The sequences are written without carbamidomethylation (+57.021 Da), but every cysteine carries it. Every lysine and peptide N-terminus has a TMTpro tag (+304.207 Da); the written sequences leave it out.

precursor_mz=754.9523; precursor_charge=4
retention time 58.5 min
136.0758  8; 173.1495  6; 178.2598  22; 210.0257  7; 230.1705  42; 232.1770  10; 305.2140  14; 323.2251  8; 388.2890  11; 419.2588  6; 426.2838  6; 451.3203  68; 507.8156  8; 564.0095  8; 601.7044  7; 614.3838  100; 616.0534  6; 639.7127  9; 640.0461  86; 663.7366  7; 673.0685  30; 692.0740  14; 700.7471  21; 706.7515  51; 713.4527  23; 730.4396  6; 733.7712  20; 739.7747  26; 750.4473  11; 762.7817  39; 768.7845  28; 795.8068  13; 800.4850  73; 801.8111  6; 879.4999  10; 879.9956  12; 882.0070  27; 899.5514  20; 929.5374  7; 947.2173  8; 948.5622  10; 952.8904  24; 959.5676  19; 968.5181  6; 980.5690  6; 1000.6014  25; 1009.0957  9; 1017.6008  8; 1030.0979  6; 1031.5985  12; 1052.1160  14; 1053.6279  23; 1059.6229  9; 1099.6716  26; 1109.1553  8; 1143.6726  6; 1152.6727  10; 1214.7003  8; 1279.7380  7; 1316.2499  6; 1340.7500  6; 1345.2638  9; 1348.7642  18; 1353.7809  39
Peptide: NKYGGEKIDVTVSVYK
Estimated confidence: near certain, 99%
Alternative assignments: n/a
Mods: only the fixed ones; Calculated mass: 3015.7751 Da; Precursor error: +1.7 ppm; Intensity explained: 60%; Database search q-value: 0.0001; Protein match: Myomesin 2 (Myom2, Q14BI5); Observed mass: 3015.780 Da; Order taken from the database: G4-K7
What each peak is: {"136.0758": "imm Y", "305.2140": "tag ion", "419.2588": "b1", "426.2838": "b2++", "451.3203": "y1", "507.8156": "b3++", "564.0095": "b7+++", "601.7044": "b8+++", "614.3838": "y2", "640.0461": "b9+++", "673.0685": "b10+++", "706.7515": "b11+++", "713.4527": "y3", "739.7747": "b12+++", "750.4473": "parent-H2O++++", "768.7845": "b13+++", "800.4850": "y4", "801.8111": "b14+++", "899.5514": "y5", "959.5676": "b9++", "1000.6014": "y6", "1009.0957": "b10++", "1053.6279": "b4-H2O", "1059.6229": "b11++", "1099.6716": "y7", "1109.1553": "b12++", "1143.6726": "b13-H2O++", "1152.6727": "b13++", "1214.7003": "y8"}

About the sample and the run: Taxon: Mus musculus. Experimental condition: material: heart. Digest: trypsin. Acquired on Orbitrap Fusion Lumos with HCD.